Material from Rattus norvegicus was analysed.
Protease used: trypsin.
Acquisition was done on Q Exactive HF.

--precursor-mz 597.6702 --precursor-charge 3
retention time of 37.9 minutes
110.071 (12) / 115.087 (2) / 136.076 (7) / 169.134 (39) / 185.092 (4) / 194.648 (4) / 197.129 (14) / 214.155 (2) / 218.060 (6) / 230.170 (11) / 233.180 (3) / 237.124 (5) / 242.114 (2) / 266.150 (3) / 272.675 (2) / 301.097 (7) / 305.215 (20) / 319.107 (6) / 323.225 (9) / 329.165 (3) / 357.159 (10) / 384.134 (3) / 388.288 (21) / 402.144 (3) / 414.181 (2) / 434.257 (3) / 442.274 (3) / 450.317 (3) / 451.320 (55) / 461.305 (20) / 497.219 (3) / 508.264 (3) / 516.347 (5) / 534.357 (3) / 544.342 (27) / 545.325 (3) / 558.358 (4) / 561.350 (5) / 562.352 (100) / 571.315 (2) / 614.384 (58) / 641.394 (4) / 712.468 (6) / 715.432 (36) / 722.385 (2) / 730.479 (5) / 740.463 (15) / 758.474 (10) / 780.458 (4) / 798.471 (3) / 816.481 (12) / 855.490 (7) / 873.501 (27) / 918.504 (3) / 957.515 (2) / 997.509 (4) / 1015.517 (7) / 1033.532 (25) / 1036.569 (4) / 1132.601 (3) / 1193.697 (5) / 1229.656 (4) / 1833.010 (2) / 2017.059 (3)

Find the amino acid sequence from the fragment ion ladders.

Precursor m/z 597.6702, charge 3+, neutral mass 1789.989 Da.

The y ions, taken from the C-terminus, build up from water plus a proton (19.018):
y1 451.320: +432.302 = K(+304.21)
y2 614.384: +163.064 = Y
y3 715.432: +101.048 = T
y4 816.481: +101.049 = T
y5 873.501: +57.020 = G
y6 1033.532: +160.031 = C(+57.02)
y7 1132.601: +99.069 = V
y8 1229.656: +97.055 = P
From the last y ion to the intact peptide (MH+): 561.34 = a gap consistent with E + K(+304.21)

For the b series, read from the N-terminus and start from a proton (1.007):
b2 562.352: +561.345 = a gap consistent with E + K(+304.21)
b4 758.474: +196.122 = a gap consistent with P + V
b5 918.504: +160.030 = C(+57.02)

Reading, N- to C-terminus: <gap 561.345>PVC(cam)GTTYK(tmtpro) (unresolved stretches are given as masses).

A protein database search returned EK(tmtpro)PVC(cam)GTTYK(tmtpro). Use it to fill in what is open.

561.345 = EK(tmtpro) (calculated 561.345)
The peptide's calculated mass is 1789.989 Da.

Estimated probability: 99%
Fragment ions:
* 136.08 = Y immonium
* 169.13 = int PV-CO
* 197.13 = int PV
* 218.06 = int C(cam)G
* 272.68 = b(2)-H2O^2
* 301.10 = int C(cam)GT-H2O
* 305.22 = whole tag
* 319.11 = int C(cam)GT
* 357.16 = int PVC(cam)
* 414.18 = int PVC(cam)G
* 451.32 = y(1)
* 508.26 = y(6)-H2O^2
* 534.36 = a(2)
* 544.34 = b(2)-H2O
* 545.33 = b(2)-NH3
* 562.35 = b(2)
* 614.38 = y(2)
* 641.39 = b(3)-H2O
* 715.43 = y(3)
* 730.48 = a(4)
* 740.46 = b(4)-H2O
* 758.47 = b(4)
* 798.47 = y(4)-H2O
* 816.48 = y(4)
* 855.49 = y(5)-H2O
* 873.50 = y(5)
* 918.50 = b(5)
* 957.52 = b(6)-H2O
* 1015.52 = y(6)-H2O
* 1033.53 = y(6)
* 1132.60 = y(7)
* 1229.66 = y(8)